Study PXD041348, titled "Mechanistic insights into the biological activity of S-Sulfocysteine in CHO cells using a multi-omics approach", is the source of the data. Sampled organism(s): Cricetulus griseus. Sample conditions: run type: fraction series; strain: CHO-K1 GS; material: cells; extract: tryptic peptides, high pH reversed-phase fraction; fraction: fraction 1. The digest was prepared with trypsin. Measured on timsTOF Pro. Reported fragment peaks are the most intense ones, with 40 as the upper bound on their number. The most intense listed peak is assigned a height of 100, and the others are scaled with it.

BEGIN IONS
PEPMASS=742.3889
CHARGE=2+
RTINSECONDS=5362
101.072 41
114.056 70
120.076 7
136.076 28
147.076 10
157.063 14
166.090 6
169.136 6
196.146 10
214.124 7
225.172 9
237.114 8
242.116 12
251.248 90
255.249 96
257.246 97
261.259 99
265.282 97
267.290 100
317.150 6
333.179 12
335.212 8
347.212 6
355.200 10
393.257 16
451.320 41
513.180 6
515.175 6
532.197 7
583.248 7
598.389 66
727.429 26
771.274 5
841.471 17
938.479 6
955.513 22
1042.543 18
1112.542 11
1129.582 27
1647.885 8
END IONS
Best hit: [Acetyl]-AQISSNNEFK[TMTpro]
Est. probability: 99%
Mods: acetylation on the N-terminus and a TMTpro tag on K10
Elemental formula: C58[13C]7H103N15[15N]2O22
Monoisotopic mass: 1482.7639 Da
Precursor error: -0.4 ppm
Matched intensity: 32%
Bonds covered: 9 of 9
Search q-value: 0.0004
Precursor neutral mass: 1482.763 Da
Order not shown by the fragments: none
Peak assignments: 451.320 is y1 | 598.389 is y2 | 727.429 is y3 | 841.471 is y4 | 955.513 is y5 | 1042.543 is y6 | 1129.582 is y7 | 114.056 is b1 | 242.116 is b2 | 355.200 is b3 | 938.479 is y5-NH3 | 1112.542 is y7-NH3 | 101.072 is Q immonium